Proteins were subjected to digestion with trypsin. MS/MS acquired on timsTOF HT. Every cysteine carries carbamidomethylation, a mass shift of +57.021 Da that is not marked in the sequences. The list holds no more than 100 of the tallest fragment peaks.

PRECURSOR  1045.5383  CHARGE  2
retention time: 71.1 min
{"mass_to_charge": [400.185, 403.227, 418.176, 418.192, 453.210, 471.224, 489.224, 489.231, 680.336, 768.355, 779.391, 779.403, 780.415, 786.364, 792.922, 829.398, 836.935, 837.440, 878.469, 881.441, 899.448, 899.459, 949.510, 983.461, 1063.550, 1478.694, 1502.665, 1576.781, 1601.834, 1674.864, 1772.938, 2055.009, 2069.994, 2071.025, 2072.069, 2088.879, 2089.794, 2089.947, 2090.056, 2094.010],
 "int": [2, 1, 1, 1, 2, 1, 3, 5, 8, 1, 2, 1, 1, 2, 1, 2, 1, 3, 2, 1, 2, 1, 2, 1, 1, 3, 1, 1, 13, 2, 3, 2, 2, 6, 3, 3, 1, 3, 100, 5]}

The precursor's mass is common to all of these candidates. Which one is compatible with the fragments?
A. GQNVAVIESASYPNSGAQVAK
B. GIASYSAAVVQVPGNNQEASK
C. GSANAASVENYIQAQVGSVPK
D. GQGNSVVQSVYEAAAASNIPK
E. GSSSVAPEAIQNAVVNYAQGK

Selected: E, GSSSVAPEAIQNAVVNYAQGK. How many b and y ions match? 0 for A, 1 for B, 0 for C, 0 for D and 12 for E.

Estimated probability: 0.99
Explained peaks: b(5)-H2O at 400.19, y(4) at 403.23, b(5) at 418.19, b(6)-H2O at 471.22, b(6) at 489.23, y(6) at 680.34, b(9)-H2O at 768.36, y(7) at 779.40, b(9) at 786.36, y(16)^2 at 836.94, y(8) at 878.47, b(10)-H2O at 881.44, b(10) at 899.45, y(9) at 949.51, y(10) at 1063.55, y(15) at 1601.83, p at 2090.06